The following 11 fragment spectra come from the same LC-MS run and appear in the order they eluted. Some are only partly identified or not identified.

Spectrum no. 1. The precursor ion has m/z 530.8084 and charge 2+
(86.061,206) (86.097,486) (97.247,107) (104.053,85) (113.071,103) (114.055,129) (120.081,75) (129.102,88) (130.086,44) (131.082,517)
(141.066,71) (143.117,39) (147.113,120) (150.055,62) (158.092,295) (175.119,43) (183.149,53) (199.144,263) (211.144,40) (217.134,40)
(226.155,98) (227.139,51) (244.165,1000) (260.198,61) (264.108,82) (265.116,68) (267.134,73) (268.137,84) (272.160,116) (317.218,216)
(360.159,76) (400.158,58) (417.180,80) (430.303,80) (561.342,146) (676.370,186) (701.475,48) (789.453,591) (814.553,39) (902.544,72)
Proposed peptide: (cam)-TILDMLGIK
How sure: 50%
Other candidates: (cam)-TILDMLGLK 35%
Leucine and isoleucine cannot be told apart here.
Peak labels for the first candidate: imm. L/I = 86.097, imm. M = 104.053, y1-H2O+ = 129.102, y1-NH3+ = 130.086, a1+ = 131.082, y1+ = 147.113, a2+ = 244.165, y2+ = 260.198, b2+ = 272.160, y3+ = 317.218, int(LDM) = 360.159, int(DMLG) = 417.180, y4+ = 430.303, y5+ = 561.342, y6+ = 676.370, y7+ = 789.453, y8+ = 902.544

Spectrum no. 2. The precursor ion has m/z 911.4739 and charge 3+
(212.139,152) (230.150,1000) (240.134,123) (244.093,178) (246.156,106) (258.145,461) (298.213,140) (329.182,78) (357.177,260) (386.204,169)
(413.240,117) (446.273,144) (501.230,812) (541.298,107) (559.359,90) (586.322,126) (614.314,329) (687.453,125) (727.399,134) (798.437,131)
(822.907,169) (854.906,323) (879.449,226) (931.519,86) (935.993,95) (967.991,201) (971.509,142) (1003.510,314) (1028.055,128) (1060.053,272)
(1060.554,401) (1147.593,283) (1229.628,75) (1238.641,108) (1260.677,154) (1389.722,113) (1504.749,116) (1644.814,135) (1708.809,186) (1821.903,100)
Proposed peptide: (cam)-SLQDIIAILGM(ox)DELSEEDKLTVAR
How sure: 75%
Other candidates: none close
Peak labels: a2+ = 230.150, b2-H2O+ = 240.134, int(QD) = 244.093, y2+ = 246.156, b2+ = 258.145, int(IIA) = 298.213, int(LQD) = 357.177, b3+ = 386.204, int(DIIA) = 413.240, y4+ = 446.273, b4+ = 501.230, y5+ = 559.359, a5+ = 586.322, b5+ = 614.314, y6+ = 687.453, b6+ = 727.399, b7+ = 798.437, y15-CH4SO++ = 822.907, y15++ = 854.906, y8+ = 931.519, y17-CH4SO++ = 935.993, y17++ = 967.991, y18-CH4SO++ = 971.509, y18++ = 1003.510, y19-CH4SO++ = 1028.055, y19++ = 1060.053, y9+ = 1060.554, y10+ = 1147.593, y22-NH3++ = 1229.628, y11+ = 1260.677, y12+ = 1389.722, y13+ = 1504.749, y15-CH4SO+ = 1644.814, y15+ = 1708.809, y16+ = 1821.903

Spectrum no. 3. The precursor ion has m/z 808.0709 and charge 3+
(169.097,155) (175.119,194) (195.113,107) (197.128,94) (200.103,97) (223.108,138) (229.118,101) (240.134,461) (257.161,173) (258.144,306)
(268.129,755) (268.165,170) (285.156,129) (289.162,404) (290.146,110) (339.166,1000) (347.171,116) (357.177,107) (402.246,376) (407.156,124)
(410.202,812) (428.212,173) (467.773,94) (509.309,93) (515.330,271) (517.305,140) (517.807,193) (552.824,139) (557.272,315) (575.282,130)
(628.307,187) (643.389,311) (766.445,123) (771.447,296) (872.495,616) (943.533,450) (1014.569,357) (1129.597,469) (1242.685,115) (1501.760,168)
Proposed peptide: E(cam)VAAFAQFGSDLDAATQQLLNR
How sure: 40%
Other candidates: (cam)-EVAAFAQFGSDLDAATQQLLNR 5%
Localization is not certain.
Peak labels for the first candidate: y1+ = 175.119, int(AQ) = 200.103, int(DL) = 229.118, a2+ = 258.144, b2-H2O+ = 268.129, y2+ = 289.162, b3-H2O+ = 339.166, int(FAQ) = 347.171, b3+ = 357.177, y3+ = 402.246, int(FGSD) = 407.156, b4-H2O+ = 410.202, b4+ = 428.212, y4+ = 515.330, b5-H2O+ = 557.272, b5+ = 575.282, b6-H2O+ = 628.307, y5+ = 643.389, y6+ = 771.447, y7+ = 872.495, y8+ = 943.533, y9+ = 1014.569, y10+ = 1129.597, y11+ = 1242.685, y14+ = 1501.760

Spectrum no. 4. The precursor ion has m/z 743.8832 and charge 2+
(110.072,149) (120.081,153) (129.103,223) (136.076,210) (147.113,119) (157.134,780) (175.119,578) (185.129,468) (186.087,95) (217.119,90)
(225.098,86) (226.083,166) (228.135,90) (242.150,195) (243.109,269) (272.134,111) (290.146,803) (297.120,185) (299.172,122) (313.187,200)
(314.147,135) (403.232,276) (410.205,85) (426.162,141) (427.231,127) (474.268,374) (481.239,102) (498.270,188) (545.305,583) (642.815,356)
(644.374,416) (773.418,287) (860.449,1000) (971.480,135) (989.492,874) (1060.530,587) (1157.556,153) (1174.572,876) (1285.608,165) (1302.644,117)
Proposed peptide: ALQNAESEVAALN(deam)R
How sure: 99%
Other candidates: none close
Peak labels: a2+ = 157.134, y1+ = 175.119, b2+ = 185.129, int(NA) = 186.087, int(LQ) = 242.150, int(QN) = 243.109, y2-H2O+ = 272.134, y2+ = 290.146, b3+ = 313.187, int(QNA) = 314.147, y3+ = 403.232, b4-NH3+ = 410.205, b4+ = 427.231, y4+ = 474.268, b5-NH3+ = 481.239, b5+ = 498.270, y5+ = 545.305, y12-H2O++ = 642.815, y6+ = 644.374, y7+ = 773.418, y8+ = 860.449, y9-H2O+ = 971.480, y9+ = 989.492, y10+ = 1060.530, y11-NH3+ = 1157.556, y11+ = 1174.572, y12-NH3+ = 1285.608

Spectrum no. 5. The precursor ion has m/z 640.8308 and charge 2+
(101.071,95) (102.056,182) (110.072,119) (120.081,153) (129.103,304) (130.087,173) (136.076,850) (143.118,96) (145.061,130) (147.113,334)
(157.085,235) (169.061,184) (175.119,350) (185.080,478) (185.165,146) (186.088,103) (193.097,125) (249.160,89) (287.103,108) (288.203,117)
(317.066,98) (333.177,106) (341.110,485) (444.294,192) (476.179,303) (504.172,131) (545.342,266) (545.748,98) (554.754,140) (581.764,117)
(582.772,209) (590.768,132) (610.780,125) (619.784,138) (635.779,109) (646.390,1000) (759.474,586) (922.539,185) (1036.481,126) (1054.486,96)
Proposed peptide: EGN(deam)GYITTGVLR
How sure: 98%
Other candidates: none close
Peak labels: a1+ = 102.056, imm. Y = 136.076, b2-H2O+ = 169.061, y1+ = 175.119, y2+ = 288.203, b4-H2O+ = 341.110, y4+ = 444.294, b5-H2O+ = 504.172, y5+ = 545.342, y6+ = 646.390, y7+ = 759.474, y8+ = 922.539

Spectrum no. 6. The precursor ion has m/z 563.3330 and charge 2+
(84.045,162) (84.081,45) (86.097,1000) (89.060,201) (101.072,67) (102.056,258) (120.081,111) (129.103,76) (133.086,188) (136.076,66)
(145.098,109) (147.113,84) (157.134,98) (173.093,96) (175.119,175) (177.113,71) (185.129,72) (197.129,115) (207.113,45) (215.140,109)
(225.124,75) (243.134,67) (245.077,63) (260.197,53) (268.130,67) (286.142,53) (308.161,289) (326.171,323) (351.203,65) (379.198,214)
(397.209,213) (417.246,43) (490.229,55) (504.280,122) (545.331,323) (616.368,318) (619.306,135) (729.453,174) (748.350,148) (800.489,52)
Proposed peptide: EIT(-h2o)ALAPSTIK
How sure: 45%
Other candidates: E(-h2o)ITALAPSTIK 40%
Localization is not certain.
Peak labels for the first candidate: imm. E-H2O = 84.045, imm. K-NH3 = 84.081, imm. L/I = 86.097, a1+ = 102.056, y1-H2O+ = 129.103, y1+ = 147.113, int(AL-CO) = 157.134, int(AL) = 185.129, int(IT(-h2o)) = 197.129, a2+ = 215.140, b2-H2O+ = 225.124, b2+ = 243.134, y2+ = 260.197, int(PST-H2O) = 268.130, int(PST) = 286.142, b3-H2O+ = 308.161, b3+ = 326.171, b4-H2O+ = 379.198, b4+ = 397.209, y5+ = 545.331, y6+ = 616.368, y7+ = 729.453, y8+ = 800.489

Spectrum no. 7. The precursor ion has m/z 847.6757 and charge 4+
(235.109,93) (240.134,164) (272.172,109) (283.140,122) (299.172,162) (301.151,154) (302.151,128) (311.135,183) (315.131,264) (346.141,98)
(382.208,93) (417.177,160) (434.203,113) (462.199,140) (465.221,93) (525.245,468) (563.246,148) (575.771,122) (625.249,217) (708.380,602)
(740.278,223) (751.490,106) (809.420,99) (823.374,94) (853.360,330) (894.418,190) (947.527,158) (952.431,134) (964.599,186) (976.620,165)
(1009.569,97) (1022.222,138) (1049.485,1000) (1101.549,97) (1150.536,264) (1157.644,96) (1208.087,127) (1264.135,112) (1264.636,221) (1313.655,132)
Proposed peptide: GAADFTAQVIVLNHPGQIANGYTPVLDC(cam)HTAH
How sure: 90%
Other candidates: none close
Peak labels: int(PGQ) = 283.140, int(AQV) = 299.172, int(TAQ) = 301.151, b4+ = 315.131, a5+ = 434.203, b5+ = 462.199, y4+ = 465.221, y9++ = 525.245, b6+ = 563.246, y10++ = 575.771, y5+ = 625.249, y6+ = 740.278, y7+ = 853.360, y8+ = 952.431, y9+ = 1049.485, y10+ = 1150.536, y23++ = 1264.135, y23++ iso1 = 1264.636, y24++ = 1313.655

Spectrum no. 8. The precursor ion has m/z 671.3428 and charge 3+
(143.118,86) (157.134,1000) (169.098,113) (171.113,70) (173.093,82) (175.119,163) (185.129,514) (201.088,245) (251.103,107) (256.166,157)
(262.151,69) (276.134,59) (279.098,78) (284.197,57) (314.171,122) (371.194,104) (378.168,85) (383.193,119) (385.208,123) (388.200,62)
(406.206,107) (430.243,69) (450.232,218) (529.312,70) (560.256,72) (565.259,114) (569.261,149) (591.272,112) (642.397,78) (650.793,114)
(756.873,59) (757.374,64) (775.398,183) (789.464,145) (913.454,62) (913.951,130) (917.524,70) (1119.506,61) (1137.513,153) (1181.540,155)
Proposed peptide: AIAELGIYPAVDPLDSTSR, carrying an aluminium ion in place of three protons (+23.958 Da) at an undetermined site
How sure: 90%
Other candidates: none close
Peak labels: int(LG-CO) = 143.118, a2+ = 157.134, int(PA) = 169.098, int(LG) = 171.113, int(AE-CO) = 173.093, y1+ = 175.119, b2+ = 185.129, int(AE) = 201.088, b3+ = 256.166, y2+ = 262.151, int(LGI) = 284.197, int(IAE) = 314.171, int(AELG) = 371.194, b4+ = 385.208, y7++ = 388.200, y4+ = 450.232, y5+ = 565.259, y11++ = 591.272, y7+ = 775.398, y11+ = 1181.540

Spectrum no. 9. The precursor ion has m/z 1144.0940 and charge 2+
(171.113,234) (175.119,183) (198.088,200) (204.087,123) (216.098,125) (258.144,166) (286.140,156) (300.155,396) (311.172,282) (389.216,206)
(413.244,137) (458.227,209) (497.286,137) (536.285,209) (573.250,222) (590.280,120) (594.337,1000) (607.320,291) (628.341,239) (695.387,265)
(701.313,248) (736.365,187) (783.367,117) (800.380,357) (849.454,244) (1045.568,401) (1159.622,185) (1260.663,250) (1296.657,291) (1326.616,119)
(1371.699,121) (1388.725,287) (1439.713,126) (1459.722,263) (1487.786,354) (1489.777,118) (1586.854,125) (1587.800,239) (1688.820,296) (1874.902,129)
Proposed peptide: (cam)-GTLEDQVVQTNPVLEAFGNAK
How sure: 65%
Other candidates: none close
Peak labels: b2-H2O+ = 198.088, b2+ = 216.098, b3-H2O+ = 311.172, y4+ = 389.216, int(VLEA) = 413.244, b4+ = 458.227, y5+ = 536.285, b5+ = 573.250, y6+ = 607.320, b6+ = 701.313, y7+ = 736.365, b7-NH3+ = 783.367, b7+ = 800.380, y8+ = 849.454, y10+ = 1045.568, y11+ = 1159.622, y12+ = 1260.663, y13-NH3+ = 1371.699, y13+ = 1388.725, y14+ = 1487.786, y15+ = 1586.854

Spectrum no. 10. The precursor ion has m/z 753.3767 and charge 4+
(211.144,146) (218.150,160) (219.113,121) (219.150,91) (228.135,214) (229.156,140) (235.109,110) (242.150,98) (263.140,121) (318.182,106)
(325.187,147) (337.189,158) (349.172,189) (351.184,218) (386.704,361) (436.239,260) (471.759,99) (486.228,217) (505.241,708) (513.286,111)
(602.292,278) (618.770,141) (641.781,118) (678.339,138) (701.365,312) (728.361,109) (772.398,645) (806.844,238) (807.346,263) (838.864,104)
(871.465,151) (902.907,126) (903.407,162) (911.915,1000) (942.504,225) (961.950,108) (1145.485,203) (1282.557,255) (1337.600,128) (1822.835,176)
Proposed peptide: (cam)-IGYNPVAVAFVPISGWHGDNMLEHSDK
How sure: 75%
Other candidates: none close
Peak labels: int(PI) = 211.144, int(AF) = 219.113, b2+ = 228.135, y4-NH3++ = 235.109, int(AVA) = 242.150, int(VAF) = 318.182, y3+ = 349.172, y4+ = 486.228, b4+ = 505.241, b5+ = 602.292, y11++ = 641.781, int(PISGWH) = 678.339, b6+ = 701.365, y6+ = 728.361, b7+ = 772.398, y14++ = 806.844, y14++ iso1 = 807.346, b8+ = 871.465, y16-H2O++ = 902.907, y16-NH3++ = 903.407, y16++ = 911.915, b9+ = 942.504, y10+ = 1145.485, y11+ = 1282.557, y16+ = 1822.835

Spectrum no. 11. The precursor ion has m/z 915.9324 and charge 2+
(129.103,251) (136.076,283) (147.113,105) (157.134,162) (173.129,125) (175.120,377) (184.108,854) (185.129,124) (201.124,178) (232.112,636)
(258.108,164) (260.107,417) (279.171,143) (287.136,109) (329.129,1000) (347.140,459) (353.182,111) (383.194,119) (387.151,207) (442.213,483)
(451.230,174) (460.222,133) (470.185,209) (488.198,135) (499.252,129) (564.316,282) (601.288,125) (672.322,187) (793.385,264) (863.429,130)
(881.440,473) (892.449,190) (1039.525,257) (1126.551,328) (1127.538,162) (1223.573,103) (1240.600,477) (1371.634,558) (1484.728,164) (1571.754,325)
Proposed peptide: (cam)-AMSIMNSFVNDIFER
How sure: 70%
Other candidates: none close
Peak labels: int(SI-CO) = 173.129, y1+ = 175.120, int(SI) = 201.124, a2+ = 232.112, b2+ = 260.107, y2-NH3+ = 287.136, b3-H2O+ = 329.129, b3+ = 347.140, b4-H2O+ = 442.213, y3+ = 451.230, b4+ = 460.222, y4+ = 564.316, y6+ = 793.385, y7+ = 892.449, y8+ = 1039.525, y9+ = 1126.551, y10-NH3+ = 1223.573, y10+ = 1240.600, y11+ = 1371.634, y12+ = 1484.728, y13+ = 1571.754

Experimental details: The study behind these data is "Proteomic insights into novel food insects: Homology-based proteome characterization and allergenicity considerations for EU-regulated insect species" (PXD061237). Recorded for this sample: material: dried whole insect powder. Proteolytic enzyme: trypsin. Analysis was carried out on Q Exactive HF.